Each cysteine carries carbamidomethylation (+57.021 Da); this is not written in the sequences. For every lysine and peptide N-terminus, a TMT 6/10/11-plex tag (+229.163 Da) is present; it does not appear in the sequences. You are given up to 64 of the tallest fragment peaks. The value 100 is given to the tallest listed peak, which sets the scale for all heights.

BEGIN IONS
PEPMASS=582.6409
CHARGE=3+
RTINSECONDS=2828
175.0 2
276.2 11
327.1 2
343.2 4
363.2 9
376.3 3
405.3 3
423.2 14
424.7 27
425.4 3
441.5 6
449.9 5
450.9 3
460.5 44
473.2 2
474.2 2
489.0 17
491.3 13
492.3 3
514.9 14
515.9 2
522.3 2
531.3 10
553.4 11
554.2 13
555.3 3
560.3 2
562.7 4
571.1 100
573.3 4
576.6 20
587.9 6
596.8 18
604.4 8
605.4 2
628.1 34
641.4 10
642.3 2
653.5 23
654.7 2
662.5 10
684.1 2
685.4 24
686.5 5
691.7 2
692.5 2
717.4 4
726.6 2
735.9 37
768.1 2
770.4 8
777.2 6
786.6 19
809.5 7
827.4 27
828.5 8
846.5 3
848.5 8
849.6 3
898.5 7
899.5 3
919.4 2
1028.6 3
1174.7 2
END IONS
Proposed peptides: {"ASALLYAGESMFTR": "99%"}
PTMs: only the fixed ones | Bond coverage: 9 of 13 | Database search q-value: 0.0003 | Measured neutral mass: 1744.901 Da | Residues the ladder does not order: A1-L5
Annotated peaks: 276.2 -> y2, 423.2 -> y3, 554.2 -> y4, 641.4 -> y5, 770.4 -> y6, 827.4 -> y7, 898.5 -> y8, 449.9 -> y8++, 531.3 -> y9++, 685.4 -> b5, 848.5 -> b6, 919.4 -> b7, 460.5 -> b7++, 489.0 -> b8++, 553.4 -> b9++, 596.8 -> b10++, 662.5 -> b11++, 735.9 -> b12++, 786.6 -> b13++, 809.5 -> y7-H2O, 522.3 -> y9-H2O++, 653.5 -> b11-H2O++, 576.6 -> p-H2O+++, 555.3 -> y4 iso1, 642.3 -> y5 iso1, 686.5 -> b5 iso1, 828.5 -> y7 iso1, 849.6 -> b6 iso1, 899.5 -> y8 iso1

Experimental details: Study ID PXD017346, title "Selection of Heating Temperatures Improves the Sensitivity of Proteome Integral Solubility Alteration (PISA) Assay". Taxonomy: Homo sapiens. Sample details: material: cell line lysate. The protease used was trypsin. Precursors were fragmented using CID; instrument: Orbitrap Fusion. Expect fragment mass errors of up to 0.5 m/z.